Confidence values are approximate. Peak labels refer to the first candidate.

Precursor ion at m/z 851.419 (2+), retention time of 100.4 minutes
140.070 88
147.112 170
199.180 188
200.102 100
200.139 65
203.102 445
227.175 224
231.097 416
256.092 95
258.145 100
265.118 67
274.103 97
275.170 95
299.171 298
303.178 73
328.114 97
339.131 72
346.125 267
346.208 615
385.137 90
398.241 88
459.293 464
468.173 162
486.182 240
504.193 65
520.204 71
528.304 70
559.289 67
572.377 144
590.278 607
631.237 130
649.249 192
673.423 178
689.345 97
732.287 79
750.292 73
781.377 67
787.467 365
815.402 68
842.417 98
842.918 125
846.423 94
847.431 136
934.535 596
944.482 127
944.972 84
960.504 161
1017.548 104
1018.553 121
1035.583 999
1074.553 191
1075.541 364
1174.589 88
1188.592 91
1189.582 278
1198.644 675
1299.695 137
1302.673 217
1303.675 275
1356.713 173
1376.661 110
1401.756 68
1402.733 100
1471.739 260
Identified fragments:
- y_1 +K, 147.112
- y_2 +Q, 275.170
- y_3 +A, 346.208
- y_4 +I, 459.293
- y_5 +I, 572.377
- y_6 +T, 673.423
- y_7 +N, 787.467
- y_8 +F, 934.535
- y_9 +T, 1035.583
- y_10 +Y, 1198.644
- y_11 +T, 1299.695
- y_12 +G, 1356.713
- y_13 +D, 1471.739
- b_2 +TE, 231.097
- b_3 +D, 346.125
- b_5 +GT, 504.193
- y_2-NH3, 258.145
- y_9-NH3, 1018.553
- b_3-H2O, 328.114
- b_4-H2O, 385.137
- b_5-H2O, 486.182
- b_6-H2O, 649.249
- b_7-H2O, 750.292
- a_2, 203.102
- precursor-H2O^2, 842.417
- int(II-CO), 199.180
- int(AQ), 200.102
- int(II), 227.175
- int(DGT-H2O), 256.092
- int(TY), 265.118
- int(DGT), 274.103
- precursor-H2O^2 13C, 842.918
Suggested sequence: TEDGTYTFNTIIAQK, 0.99
Modified residues: none | Calculated mass: 1700.8257 Da | Cleavages seen: 13 of 14 | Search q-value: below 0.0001
Looks chimeric with: VAQVLDGGLSVEVEGAR (2+, m/z 849.95): b_3 299.171, y_3 303.178, b_4 398.241, y_12 1188.592

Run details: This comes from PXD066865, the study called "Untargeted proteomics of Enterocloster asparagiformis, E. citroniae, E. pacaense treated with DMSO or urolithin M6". Sample details: material: cell lysate; treatment: vehicle (DMSO); time: 4 h. Cleaved with trypsin. Instrument | Orbitrap Fusion.